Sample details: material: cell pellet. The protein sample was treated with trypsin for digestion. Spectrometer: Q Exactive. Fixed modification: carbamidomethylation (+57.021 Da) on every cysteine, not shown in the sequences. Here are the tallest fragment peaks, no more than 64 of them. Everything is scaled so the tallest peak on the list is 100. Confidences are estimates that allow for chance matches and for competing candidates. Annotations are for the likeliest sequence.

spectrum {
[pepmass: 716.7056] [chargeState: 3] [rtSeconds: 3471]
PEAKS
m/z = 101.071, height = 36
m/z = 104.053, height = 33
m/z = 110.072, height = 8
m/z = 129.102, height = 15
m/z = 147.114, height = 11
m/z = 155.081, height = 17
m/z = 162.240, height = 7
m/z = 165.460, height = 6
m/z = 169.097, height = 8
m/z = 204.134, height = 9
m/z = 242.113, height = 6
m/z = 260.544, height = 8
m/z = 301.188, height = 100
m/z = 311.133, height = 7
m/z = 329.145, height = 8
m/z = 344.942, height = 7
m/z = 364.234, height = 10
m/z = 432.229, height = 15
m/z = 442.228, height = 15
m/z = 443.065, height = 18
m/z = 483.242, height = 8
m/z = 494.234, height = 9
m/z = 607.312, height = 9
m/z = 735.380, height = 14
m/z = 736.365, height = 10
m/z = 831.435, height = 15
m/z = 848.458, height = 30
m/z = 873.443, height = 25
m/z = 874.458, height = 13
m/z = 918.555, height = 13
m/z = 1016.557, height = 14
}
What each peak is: 147.114 -> y1 | 204.134 -> y2 | 301.188 -> y3 | 432.229 -> y4 | 873.443 -> y9 | 735.380 -> b7 | 848.458 -> b8 | 1016.557 -> b10 | 129.102 -> y1-H2O | 831.435 -> b8-NH3 | 101.071 -> a2 | 155.081 -> int. PG | 169.097 -> int. PA | 242.113 -> int. PGS | 329.145 -> int. PGSS | 364.234 -> int. IHL | 442.228 -> int. PGSSI | 494.234 -> int. NEIH | 104.053 -> M immonium | 110.072 -> H immonium
Match: AGLNEIHLPAMQPGSSIMPGK [good]
Modified residues: none; Formula: C93H154N26O28S2; Monoisotopic mass: 2147.0867 Da; Mass error: +3.8 ppm; Intensity explained: 79%; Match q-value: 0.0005; Source protein: Aspartate ammonia-lyase (HMPREF9195_00168, A0AA87NP35); Residues: 302-322; Observed mass: 2147.095 Da; Residues whose order the peaks leave open: A1-H7, P9-A10, M11-Q12, P13-I17